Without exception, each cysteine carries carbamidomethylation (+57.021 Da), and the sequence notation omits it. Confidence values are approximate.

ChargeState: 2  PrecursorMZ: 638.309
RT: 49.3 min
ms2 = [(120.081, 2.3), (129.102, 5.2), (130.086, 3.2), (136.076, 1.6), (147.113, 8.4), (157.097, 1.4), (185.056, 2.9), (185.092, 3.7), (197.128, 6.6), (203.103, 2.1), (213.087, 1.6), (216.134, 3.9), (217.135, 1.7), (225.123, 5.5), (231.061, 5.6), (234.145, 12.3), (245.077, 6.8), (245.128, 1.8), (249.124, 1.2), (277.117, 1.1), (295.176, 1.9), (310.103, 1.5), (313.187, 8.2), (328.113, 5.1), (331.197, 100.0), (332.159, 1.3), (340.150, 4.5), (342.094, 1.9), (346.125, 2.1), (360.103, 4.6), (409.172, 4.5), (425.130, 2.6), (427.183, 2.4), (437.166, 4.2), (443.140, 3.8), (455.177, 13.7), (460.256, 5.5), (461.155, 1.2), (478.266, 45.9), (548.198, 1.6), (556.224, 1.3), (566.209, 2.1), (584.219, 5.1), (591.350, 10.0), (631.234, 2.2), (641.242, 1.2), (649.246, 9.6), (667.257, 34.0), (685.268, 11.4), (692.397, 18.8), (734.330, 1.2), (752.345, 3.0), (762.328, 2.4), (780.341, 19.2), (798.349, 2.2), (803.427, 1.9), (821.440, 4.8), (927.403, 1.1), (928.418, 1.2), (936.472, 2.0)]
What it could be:
1. [Gln->pyro-Glu]-QLDDETLFPSK 0.99
Mods: cyclisation to pyroglutamate on the N-terminus
Explained intensity: 89%
Measured neutral mass: 1274.603 Da
What each peak is: [(120.081, "F immonium"), (129.102, "y1-18"), (130.086, "y1-17"), (147.113, "y1"), (157.097, "internal PS-28"), (185.092, "internal PS"), (197.128, "a2"), (216.134, "y2-18"), (217.135, "internal FP-28"), (225.123, "b2"), (231.061, "internal DD"), (234.145, "y2"), (245.077, "internal DE"), (245.128, "internal FP"), (313.187, "y3-18"), (328.113, "internal DET-18"), (331.197, "y3"), (332.159, "internal FPS"), (340.150, "b3"), (342.094, "internal DDE-18"), (346.125, "internal DET"), (360.103, "internal DDE"), (427.183, "a4"), (437.166, "b4-18"), (455.177, "b4"), (460.256, "y4-18"), (461.155, "internal DDET"), (478.266, "y4"), (556.224, "a5"), (566.209, "b5-18"), (584.219, "b5"), (591.350, "y5"), (667.257, "b6-18"), (685.268, "b6"), (692.397, "y6"), (780.341, "b7-18"), (798.349, "b7"), (803.427, "y7-18"), (821.440, "y7"), (927.403, "b8-18"), (936.472, "y8")]

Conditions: The sample derives from Homo sapiens. Fragmentation = HCD.